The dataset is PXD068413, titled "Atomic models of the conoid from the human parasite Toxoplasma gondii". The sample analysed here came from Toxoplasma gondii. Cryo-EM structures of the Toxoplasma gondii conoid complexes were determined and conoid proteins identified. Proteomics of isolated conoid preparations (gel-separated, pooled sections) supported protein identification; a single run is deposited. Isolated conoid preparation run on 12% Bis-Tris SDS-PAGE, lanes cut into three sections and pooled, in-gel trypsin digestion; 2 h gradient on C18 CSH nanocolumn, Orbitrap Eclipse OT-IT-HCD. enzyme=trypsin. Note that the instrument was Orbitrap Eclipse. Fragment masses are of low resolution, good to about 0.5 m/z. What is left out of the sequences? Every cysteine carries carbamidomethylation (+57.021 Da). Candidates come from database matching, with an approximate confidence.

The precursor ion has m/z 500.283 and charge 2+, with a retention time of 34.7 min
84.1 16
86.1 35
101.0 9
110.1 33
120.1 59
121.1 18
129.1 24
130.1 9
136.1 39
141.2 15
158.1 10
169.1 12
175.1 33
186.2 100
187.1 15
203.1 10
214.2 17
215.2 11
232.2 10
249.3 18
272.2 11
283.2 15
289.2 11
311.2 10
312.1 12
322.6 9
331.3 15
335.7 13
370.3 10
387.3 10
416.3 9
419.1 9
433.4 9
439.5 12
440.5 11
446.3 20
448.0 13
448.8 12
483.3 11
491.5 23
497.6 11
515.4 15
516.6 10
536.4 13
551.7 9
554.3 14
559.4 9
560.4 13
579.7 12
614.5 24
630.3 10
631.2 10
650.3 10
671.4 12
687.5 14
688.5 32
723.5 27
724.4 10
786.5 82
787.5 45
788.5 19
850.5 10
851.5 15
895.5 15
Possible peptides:
* NVGDVQLVR	95%
Monoisotopic mass: 998.5509 Da
Share of listed intensity explained: 33%
Bonds covered: 5 of 8
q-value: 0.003
Species: Toxoplasma gondii
Observed mass: 998.551 Da
Fragment annotation:
imm(L/I): 86.1
y1+: 175.1
a2+: 186.2
b2+: 214.2
y3-NH3+: 370.3
y3+: 387.3
prec-H2O++: 491.5
y4+: 515.4
y5+: 614.5
y7+: 786.5
y7+ 13C: 787.5